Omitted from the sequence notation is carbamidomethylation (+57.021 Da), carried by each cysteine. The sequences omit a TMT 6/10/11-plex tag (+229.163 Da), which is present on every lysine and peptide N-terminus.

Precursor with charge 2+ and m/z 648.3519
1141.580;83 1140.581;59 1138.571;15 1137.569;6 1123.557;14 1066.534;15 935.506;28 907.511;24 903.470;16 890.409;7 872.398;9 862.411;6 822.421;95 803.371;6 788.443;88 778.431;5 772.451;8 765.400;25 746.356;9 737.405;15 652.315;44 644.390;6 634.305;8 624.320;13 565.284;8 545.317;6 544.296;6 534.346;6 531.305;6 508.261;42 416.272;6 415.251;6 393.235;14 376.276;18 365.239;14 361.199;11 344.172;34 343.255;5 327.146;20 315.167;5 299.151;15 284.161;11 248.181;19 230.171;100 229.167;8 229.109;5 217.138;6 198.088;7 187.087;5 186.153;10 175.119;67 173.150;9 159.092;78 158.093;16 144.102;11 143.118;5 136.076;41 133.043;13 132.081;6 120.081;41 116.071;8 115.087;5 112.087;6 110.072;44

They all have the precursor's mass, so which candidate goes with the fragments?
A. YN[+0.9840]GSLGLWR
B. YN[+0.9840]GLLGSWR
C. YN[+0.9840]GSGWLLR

Pick A, YN[+0.9840]GSLGLWR.

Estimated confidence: 99%
Ion assignments: 112.087 is immonium R-NH3, 136.076 is immonium Y, 158.093 is y1-NH3, 159.092 is immonium W, 175.119 is y1, 230.171 is tag ion, 315.167 is int GSLG, 344.172 is y2-NH3, 361.199 is y2, 365.239 is a1, 393.235 is b1, 508.261 is b2, 531.305 is y4, 565.284 is b3, 624.320 is a4, 634.305 is b4-H2O, 644.390 is y5, 652.315 is b4, 737.405 is a5, 765.400 is b5, 788.443 is y7, 822.421 is b6, 903.470 is y8, 907.511 is a7, 935.506 is b7